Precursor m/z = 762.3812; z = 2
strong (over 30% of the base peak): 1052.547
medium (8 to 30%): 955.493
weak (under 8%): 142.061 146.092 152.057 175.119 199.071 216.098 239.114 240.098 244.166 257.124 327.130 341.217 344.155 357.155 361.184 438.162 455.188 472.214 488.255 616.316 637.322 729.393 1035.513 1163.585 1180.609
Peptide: TNQQPPELQAQNR, probability 0.99
Modified residues: none | Molecular formula: C62H102N22O23 | Monoisotopic mass: 1522.7488 Da | Mass error: -0.6 ppm | Explained intensity: 86% | Cleavages seen: 8 of 12 | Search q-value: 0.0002 | Species: Caenorhabditis elegans | Measured neutral mass: 1522.748 Da | Order not shown by the fragments: T1-N2, P6-E7, A10-N12
Matched peaks: 175.119 is y1, 488.255 is y4, 616.316 is y5, 729.393 is y6, 955.493 is y8, 1052.547 is y9, 1180.609 is y10, 216.098 is b2, 344.155 is b3, 472.214 is b4, 1035.513 is y9-NH3, 1163.585 is y10-NH3, 199.071 is b2-NH3, 327.130 is b3-NH3, 455.188 is b4-NH3, 257.124 is int QQ

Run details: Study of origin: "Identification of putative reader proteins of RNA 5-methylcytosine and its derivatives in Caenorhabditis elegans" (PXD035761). The sample analysed here came from Caenorhabditis elegans. Experimental condition: material: whole worm lysate, RNA bait pulldown; time: gravid adult; medium: NGM plates with E. coli HB101. Enzyme used for proteolysis: trypsin. Spectra from Q Exactive. The peak lists were processed by MaxQuant, which moves fragments of known charge to their 1+ m/z.